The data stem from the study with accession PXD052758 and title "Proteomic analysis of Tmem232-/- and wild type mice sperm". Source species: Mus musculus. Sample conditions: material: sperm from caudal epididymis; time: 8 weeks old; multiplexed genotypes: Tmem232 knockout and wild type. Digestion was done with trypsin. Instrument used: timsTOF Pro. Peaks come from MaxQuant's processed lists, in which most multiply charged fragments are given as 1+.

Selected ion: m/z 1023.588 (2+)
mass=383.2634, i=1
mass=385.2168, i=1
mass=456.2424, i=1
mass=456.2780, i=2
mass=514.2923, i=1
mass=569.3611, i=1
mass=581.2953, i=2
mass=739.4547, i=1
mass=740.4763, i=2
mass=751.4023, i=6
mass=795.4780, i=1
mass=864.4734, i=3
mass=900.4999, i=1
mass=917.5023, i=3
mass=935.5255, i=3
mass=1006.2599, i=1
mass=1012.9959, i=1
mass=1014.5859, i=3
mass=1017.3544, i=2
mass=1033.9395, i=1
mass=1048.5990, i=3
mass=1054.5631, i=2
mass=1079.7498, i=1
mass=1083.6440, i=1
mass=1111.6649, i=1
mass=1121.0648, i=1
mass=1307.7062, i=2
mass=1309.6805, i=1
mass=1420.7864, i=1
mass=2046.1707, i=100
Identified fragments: 456.2780 [b4] | 569.3611 [b5] | 581.2953 [y5] | 751.4023 [y7] | 864.4734 [y8] | 917.5023 [y17²⁺] | 935.5255 [y9] | 1014.5859 [precursor-H2O²⁺] | 1048.5990 [y10] | 1111.6649 [b10] | 1307.7062 [y12] | 1420.7864 [y13] | 2046.1707 [precursor]
Top candidate: VLKDLGIC[Carbamidomethyl]VLALGIGDVYK
Est. probability: 0.99
Calculated mass: 2045.1595 Da
Explained intensity: 86%
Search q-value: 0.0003
From protein: Collagen alpha-5(VI) chain (Col6a5, A6H584)
Position in protein: 1161-1179
Order not fixed by the main ion series: V1-L2, K3-D4, C8-V9, G13-I14, G15-K19